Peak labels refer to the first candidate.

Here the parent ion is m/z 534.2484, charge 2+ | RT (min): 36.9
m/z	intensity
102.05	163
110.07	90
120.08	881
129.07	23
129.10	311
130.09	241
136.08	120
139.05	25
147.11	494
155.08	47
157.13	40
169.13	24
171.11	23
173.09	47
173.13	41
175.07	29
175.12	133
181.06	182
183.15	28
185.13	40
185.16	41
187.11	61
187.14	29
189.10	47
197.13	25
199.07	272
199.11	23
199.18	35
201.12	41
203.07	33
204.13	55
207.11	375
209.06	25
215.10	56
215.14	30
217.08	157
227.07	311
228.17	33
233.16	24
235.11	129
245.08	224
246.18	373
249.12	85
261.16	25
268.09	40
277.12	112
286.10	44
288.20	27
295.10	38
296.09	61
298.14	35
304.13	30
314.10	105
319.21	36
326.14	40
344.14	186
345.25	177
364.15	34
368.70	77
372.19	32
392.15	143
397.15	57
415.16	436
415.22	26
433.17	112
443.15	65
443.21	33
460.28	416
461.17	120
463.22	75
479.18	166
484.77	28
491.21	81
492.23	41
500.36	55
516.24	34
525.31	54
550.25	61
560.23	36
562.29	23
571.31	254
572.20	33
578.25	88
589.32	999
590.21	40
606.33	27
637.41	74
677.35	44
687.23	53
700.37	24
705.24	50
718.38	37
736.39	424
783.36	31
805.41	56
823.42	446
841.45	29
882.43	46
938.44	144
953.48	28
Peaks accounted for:
147.11 → y1
246.18 → y2
589.32 → y5
823.42 → y7
938.44 → y8
245.08 → b2
392.15 → b3
479.18 → b4
578.25 → b5
129.10 → y1-H2O
130.09 → y1-NH3
228.17 → y2-H2O
571.31 → y5-H2O
805.41 → y7-H2O
227.07 → b2-H2O
461.17 → b4-H2O
560.23 → b5-H2O
102.05 → a1
217.08 → a2
364.15 → a3
550.25 → a5
187.11 → int(SV)
207.11 → int(FS-CO)
215.10 → int(DV)
235.11 → int(FS)
326.14 → int(VED-H2O)
344.14 → int(VED)
443.21 → int(VEDV)
463.22 → int(FSVE)
120.08 → immonium F
Proposed peptides:
1. EDFSVEDVK - 99%
Modified residues: none
Elemental formula: C46H70N10O19
Theoretical neutral mass: 1066.4819 Da
Error: +0.4 ppm
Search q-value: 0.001
Observed mass: 1066.482 Da

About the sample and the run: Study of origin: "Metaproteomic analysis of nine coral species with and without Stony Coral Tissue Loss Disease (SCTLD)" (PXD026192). The sample: organism: Dichocoenia stokesii; material: coral nubbin (tissue with skeleton). Protease: trypsin. Analysis was carried out on Orbitrap Fusion Lumos.